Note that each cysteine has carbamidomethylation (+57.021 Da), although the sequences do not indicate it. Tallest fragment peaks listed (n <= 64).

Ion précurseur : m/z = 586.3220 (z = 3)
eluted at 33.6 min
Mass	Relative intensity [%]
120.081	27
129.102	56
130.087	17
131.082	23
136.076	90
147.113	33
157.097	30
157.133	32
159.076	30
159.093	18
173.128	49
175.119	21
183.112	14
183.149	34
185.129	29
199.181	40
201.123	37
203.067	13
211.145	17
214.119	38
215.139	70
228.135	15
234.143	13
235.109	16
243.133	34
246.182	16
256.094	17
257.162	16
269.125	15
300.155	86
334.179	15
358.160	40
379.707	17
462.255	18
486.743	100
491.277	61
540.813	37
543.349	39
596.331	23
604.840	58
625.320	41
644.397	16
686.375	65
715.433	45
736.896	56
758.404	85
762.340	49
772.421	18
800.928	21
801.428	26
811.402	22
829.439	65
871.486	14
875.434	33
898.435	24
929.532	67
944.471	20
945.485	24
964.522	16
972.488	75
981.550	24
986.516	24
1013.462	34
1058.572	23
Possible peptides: {"VGGATYQVPVEVRPER": 0.99}
Formula: C77H125N23O24 | Theoretical neutral mass: 1755.9268 Da | Mass error: +9.9 ppm | Explained intensity: 31% | Backbone bonds with an ion: 9 of 15 | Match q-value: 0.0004 | Precursor neutral mass: 1755.944 Da | Stretches of unproven order: P9-E15
Fragment matches: 129.102: a2; 136.076: Imm-Y; 157.097: b2; 175.119: y1; 214.119: b3; 491.277: y8++; 540.813: y9++; 596.331: y10-NH3++; 604.840: y10++; 686.375: y11++; 736.896: y12++; 772.421: y13++; 800.928: y14++; 801.428: y14++ 13C; 829.439: y15++; 964.522: y8-NH3; 981.550: y8

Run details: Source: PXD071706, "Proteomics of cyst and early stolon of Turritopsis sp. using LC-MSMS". Experimental condition: organism: Turritopsis sp; material: early stolon; treatment: mechanical injury. The proteins were cleaved with trypsin. Instrument: LTQ Orbitrap (fragmentation by HCD).